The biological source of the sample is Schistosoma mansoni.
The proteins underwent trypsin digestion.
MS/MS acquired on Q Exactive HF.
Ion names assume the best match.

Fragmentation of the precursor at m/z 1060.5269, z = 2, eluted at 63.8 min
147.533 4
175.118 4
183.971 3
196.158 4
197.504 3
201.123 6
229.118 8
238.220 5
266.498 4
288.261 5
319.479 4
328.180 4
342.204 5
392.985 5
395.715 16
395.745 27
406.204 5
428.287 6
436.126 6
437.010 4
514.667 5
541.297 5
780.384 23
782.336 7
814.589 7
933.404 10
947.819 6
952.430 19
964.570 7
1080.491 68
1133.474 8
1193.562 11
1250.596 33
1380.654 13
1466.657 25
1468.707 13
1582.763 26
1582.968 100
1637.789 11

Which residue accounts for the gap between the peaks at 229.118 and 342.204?
Difference 113.086, in line with leucine or isoleucine (L/I) (residue mass 113.084).

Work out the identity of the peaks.
y1 +R (175.12) | y4 +GSS (406.20) | y8 (780.38) | y10 +GD (952.43) | y12 +GA (1080.49) | y14 +GI (1250.60) | y16 +SE (1466.66) | b2 +DL (229.12) | b3 +I (342.20) | b6 +AAG (541.30) | a2 (201.12)

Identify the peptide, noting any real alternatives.
DLIAAGLSEGIGAGDTATTGSSR (almost certain)

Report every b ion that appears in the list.
b2, b3 and b6.

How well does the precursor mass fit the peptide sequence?
With a calculated m/z of 1060.5269, the error comes to 0.0 ppm.

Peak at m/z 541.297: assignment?
Ion: b6. m/z: 541.297. Corresponds to the first 6 residues (DLIAAG), charge 1+.

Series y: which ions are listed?
y1, y4, y8, y10, y12, y14 and y16.